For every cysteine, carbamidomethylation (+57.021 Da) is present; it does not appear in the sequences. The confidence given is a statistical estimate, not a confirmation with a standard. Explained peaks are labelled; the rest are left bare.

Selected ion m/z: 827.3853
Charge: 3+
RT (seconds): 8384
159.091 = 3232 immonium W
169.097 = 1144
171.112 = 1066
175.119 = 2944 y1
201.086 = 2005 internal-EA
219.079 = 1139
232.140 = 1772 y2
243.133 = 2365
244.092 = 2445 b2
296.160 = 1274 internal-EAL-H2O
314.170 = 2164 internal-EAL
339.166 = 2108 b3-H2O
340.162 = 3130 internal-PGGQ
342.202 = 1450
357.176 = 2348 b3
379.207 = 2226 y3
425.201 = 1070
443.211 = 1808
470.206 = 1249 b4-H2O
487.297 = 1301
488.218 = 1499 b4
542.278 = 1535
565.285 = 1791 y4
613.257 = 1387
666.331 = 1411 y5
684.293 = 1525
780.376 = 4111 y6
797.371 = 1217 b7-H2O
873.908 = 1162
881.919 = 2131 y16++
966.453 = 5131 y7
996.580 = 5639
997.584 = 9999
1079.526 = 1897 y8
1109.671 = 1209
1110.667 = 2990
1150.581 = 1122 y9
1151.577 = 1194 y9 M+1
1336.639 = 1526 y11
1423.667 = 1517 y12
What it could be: {"ENLMMVPGGQSGEALWNTWFGR": "99%"}
Modified residues: none; Backbone bonds with an ion: 15 of 21; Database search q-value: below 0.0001; Species: Ruegeria pomeroyi; Order not shown by the fragments: E1-N2, M5-V6, P7-Q10, G12-E13

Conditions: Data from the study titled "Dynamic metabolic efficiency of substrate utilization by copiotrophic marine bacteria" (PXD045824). Species in the dataset: Alteromonas macleodii and Ruegeria pomeroyi DSS-3. Conditions of this sample: strain: DSS-3; material: cells; medium: glucose + acetate. The sample was digested using trypsin. The mass spectrometer was Orbitrap Fusion.